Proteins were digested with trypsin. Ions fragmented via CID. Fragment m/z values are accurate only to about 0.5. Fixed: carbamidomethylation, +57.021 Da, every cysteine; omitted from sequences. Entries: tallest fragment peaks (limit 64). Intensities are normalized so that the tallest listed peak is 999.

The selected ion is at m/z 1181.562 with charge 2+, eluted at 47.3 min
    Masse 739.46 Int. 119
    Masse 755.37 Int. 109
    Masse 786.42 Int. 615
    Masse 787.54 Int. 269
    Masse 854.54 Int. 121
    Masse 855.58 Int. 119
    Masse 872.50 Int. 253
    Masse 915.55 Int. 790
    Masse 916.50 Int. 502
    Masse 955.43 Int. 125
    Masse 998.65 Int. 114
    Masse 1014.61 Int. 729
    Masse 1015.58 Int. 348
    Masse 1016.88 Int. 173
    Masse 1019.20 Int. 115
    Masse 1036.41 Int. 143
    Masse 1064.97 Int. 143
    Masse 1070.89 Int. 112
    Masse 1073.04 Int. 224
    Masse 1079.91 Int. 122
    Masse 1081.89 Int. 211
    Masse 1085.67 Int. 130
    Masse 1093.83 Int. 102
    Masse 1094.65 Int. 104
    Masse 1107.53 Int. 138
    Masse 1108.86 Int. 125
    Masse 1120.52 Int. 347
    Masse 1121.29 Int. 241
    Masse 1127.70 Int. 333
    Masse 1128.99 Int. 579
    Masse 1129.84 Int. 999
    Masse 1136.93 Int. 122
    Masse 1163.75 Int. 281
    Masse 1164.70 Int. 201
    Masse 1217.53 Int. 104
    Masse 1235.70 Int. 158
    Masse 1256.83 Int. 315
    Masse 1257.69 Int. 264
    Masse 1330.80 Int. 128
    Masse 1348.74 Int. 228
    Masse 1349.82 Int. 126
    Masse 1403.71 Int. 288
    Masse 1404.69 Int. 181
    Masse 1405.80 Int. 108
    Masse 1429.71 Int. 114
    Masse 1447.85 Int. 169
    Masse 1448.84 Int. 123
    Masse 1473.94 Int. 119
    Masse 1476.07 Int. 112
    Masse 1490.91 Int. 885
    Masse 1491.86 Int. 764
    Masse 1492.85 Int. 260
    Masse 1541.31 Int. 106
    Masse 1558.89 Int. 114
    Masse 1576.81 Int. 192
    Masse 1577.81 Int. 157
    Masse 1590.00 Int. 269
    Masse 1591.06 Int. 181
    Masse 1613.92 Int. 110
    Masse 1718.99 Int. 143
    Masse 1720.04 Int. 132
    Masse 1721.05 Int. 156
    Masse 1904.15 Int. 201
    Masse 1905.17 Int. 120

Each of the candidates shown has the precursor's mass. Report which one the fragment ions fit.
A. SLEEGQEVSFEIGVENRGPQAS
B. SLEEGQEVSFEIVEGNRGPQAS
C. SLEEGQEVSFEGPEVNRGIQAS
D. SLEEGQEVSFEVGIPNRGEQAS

Select B (SLEEGQEVSFEIVEGNRGPQAS).

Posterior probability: 99%
Fragment assignments:
1490.91	y14
915.55	y9
1491.86	y14 iso1
1014.61	y10
786.42	y8
916.50	y9 iso1
1015.58	y10 iso1
1127.70	y11
1256.83	y12
1403.71	y13
787.54	y8 iso1
1590.00	y15
1257.69	y12 iso1
872.50	b8
1348.74	b12
1081.89	y20²⁺
1904.15	y18 or b17
1576.81	b14
1591.06	y15 iso1
1404.69	y13 iso1
1447.85	b13
1235.70	b11
1577.81	b14 iso1
1718.99	y16
1720.04	y16 iso1
1330.80	b12-H2O
1349.82	b12 iso1
1448.84	b13 iso1
854.54	b8-H2O
1558.89	b14-H2O
1429.71	b13-H2O
755.37	b7-H2O
1217.53	b11-H2O
1093.83	b20²⁺